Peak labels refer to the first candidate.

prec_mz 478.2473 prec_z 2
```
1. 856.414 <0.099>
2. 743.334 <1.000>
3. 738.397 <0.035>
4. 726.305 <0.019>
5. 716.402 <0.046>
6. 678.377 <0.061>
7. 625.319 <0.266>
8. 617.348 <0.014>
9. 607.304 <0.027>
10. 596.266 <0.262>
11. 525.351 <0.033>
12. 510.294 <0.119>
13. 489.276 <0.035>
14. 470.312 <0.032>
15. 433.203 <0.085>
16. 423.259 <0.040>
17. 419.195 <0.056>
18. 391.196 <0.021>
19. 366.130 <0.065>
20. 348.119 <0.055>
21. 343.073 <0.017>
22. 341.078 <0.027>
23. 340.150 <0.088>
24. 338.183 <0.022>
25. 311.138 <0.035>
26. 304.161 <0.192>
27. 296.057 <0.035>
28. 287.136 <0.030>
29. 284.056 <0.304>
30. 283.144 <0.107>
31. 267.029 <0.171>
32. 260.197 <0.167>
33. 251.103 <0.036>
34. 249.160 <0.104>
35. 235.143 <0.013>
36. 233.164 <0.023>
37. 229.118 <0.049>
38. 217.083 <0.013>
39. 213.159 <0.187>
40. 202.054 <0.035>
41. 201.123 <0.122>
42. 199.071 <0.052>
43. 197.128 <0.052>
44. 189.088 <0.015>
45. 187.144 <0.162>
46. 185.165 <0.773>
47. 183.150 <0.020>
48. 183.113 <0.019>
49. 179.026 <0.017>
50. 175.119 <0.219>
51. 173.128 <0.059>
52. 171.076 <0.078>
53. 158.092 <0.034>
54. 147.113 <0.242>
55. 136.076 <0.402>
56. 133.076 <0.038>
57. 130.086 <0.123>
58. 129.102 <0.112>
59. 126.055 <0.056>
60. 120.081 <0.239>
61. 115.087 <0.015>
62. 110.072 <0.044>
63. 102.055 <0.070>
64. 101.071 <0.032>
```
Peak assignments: 175.119 is y1 +R, 304.161 is y2 +E, 433.203 is y3 +E, 596.266 is y4 +Y, 743.334 is y5 +F, 856.414 is y6 +I, 213.159 is b2 +VI, 158.092 is y1-NH3, 287.136 is y2-NH3, 726.305 is y5-NH3, 185.165 is a2, 283.144 is int. FY-CO, 311.138 is int. FY, 102.055 is Imm-E, 120.081 is Imm-F, 136.076 is Imm-Y
Likeliest peptide: VIFYEER (confidence 0.99)
Elemental formula: C45H66N10O13
Matched intensity: 53%
Bond coverage: 6 of 6
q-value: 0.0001
Precursor neutral mass: 954.480 Da
Order not fixed by the main ion series: none

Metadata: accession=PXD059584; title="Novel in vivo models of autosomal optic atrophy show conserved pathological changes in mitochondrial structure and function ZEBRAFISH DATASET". Species of origin: Danio rerio. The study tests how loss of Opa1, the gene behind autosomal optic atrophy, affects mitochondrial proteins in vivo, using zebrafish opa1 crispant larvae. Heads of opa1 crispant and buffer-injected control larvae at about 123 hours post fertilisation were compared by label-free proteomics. Sample conditions: material: larval heads. Digestion enzyme: trypsin. Instrument of acquisition: Q Exactive. Fragments with a clear isotope pattern were recalculated as singly charged ions.